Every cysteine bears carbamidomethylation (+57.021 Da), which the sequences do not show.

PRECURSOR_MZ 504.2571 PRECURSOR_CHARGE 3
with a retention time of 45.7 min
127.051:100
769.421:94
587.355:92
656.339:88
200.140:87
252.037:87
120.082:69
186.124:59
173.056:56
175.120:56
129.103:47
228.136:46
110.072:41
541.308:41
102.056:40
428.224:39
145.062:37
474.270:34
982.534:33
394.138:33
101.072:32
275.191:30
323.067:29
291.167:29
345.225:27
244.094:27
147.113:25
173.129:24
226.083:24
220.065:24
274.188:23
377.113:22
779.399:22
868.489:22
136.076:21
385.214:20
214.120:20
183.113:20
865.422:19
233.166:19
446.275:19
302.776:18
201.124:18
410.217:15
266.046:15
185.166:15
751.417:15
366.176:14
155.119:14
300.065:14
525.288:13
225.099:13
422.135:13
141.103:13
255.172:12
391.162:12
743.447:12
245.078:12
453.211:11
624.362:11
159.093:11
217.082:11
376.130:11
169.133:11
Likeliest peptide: GDENINVLDLHSGK
Match probability: 99%
Mods: none
Calculated mass: 1509.7423 Da
Explained intensity: 37%
Cleavages seen: 9 of 13
Neutral mass: 1509.749 Da
Interpreted peaks: y7 at 769.421, y6 at 656.339, y2-H2O at 186.124, b2 at 173.056, y1-H2O at 129.103, imm(H) at 110.072, y5 at 541.308, imm(E) at 102.056, y4 at 428.224, a2 at 145.062, y9 at 982.534, y3 at 291.167, y1 at 147.113, y8 at 868.489, y7++ at 385.214, y4-H2O at 410.217, y7-H2O at 751.417, internal DLH at 366.176, internal DLHS at 453.211

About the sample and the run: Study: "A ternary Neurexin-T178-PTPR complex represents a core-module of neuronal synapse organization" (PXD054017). Species listed for the study: Mus musculus and Rattus norvegicus. Enzyme used for proteolysis: trypsin. The method of fragmentation was HCD.